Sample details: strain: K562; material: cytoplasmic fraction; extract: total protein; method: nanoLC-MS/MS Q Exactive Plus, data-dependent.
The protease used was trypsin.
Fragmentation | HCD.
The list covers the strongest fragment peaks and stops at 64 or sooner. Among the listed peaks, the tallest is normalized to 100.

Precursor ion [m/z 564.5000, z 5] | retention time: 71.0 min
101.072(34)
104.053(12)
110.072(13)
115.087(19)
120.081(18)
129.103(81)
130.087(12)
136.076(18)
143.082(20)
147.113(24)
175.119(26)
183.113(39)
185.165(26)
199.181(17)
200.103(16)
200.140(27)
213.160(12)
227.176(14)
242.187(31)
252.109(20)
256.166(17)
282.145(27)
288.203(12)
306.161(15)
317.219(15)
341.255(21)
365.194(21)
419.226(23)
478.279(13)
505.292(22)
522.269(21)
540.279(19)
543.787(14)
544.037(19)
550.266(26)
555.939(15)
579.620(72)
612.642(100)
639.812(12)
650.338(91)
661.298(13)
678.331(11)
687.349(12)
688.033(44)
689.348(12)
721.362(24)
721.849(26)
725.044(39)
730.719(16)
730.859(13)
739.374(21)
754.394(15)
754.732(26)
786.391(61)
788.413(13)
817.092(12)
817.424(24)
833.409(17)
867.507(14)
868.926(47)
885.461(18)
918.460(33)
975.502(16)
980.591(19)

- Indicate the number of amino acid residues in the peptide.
  It has 26 residues.

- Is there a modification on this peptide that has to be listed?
  Yes, the peptide carries carbamidomethylation on C13.

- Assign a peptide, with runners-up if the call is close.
  QVAASTAQLLVAC[+57.0215]KVKADQDSEAMKR
Match confidence: confident, 99%
Lower-ranked matches: n/a

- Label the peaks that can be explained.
  101.072 = a1; 104.053 = immonium M; 115.087 = AA-CO internal; 143.082 = AA internal; 175.119 = y1; 185.165 = LV-CO internal; 199.181 = LL-CO internal; 200.103 = AQ internal; 200.140 = a2; 213.160 = LV internal; 227.176 = LL internal; 282.145 = b3-NH3; 505.292 = y4; 540.279 = b6-H2O; 555.939 = y14(3+); 579.620 = y15(3+); 612.642 = y16(3+); 639.812 = y11(2+); 650.338 = y17(3+); 688.033 = y18(3+); 689.348 = y12(2+); 721.362 = y6; 730.719 = y19(3+); 739.374 = b8-H2O; 754.394 = y20(3+); 754.732 = y20(3+) 13C; 817.092 = y22(3+); 817.424 = y22(3+) 13C; 833.409 = y14(2+); 868.926 = y15(2+); 918.460 = y16(2+)

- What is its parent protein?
  Talin-1 (TLN1, Q9Y490), residues 2430 to 2455.